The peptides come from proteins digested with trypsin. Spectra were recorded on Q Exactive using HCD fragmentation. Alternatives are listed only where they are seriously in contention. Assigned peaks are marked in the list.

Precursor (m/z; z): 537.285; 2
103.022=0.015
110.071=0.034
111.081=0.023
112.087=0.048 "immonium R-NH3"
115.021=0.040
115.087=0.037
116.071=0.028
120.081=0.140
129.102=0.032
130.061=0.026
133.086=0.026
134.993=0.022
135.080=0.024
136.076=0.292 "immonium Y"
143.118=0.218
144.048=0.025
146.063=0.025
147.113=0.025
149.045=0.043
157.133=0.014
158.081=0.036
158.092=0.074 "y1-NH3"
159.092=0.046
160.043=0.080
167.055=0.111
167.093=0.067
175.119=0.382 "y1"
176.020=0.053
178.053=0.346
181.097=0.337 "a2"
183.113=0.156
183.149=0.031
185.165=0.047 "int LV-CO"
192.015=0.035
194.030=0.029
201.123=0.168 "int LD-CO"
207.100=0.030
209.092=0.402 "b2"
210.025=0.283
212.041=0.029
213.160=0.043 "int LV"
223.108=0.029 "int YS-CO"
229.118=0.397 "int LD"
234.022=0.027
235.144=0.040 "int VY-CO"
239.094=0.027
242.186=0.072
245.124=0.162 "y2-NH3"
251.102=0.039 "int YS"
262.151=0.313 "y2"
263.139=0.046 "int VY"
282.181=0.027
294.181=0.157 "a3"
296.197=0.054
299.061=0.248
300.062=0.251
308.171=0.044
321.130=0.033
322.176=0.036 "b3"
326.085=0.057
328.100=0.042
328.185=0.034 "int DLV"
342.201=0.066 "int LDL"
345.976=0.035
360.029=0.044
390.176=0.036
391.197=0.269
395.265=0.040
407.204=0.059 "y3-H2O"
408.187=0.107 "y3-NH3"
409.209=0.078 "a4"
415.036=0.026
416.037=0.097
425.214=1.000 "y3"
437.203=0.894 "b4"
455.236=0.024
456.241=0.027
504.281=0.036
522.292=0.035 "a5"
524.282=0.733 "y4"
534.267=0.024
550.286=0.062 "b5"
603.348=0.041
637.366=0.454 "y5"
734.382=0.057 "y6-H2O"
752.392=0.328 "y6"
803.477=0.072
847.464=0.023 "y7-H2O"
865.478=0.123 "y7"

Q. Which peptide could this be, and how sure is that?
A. (pyro)-QPLDLVYSR
ID confidence: 99%
Other possibilities: none close

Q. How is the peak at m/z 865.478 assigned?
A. The ion y7 gives the peak at m/z 865.478; it corresponds to the last 7 residues (LDLVYSR), charge 1+.

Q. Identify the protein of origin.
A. VWFD domain-containing protein (A0A1I8H5S9), residues 1103 to 1111 (other genes whose proteins hold it: 3).